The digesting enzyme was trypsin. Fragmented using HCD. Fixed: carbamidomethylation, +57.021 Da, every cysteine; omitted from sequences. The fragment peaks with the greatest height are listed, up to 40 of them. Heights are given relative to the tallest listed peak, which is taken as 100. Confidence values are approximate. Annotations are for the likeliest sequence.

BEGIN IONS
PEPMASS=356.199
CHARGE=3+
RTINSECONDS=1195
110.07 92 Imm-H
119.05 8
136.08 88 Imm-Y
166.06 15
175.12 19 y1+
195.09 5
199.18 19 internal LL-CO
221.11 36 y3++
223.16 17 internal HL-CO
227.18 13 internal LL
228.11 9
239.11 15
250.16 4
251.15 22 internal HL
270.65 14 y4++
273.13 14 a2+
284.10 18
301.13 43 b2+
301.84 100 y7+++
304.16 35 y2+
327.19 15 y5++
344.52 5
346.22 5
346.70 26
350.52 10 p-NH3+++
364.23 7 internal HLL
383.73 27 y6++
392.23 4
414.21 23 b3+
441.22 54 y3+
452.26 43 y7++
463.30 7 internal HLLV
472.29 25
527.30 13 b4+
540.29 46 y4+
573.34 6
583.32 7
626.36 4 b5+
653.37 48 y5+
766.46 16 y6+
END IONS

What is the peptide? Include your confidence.
- YHLLVHER (almost certain)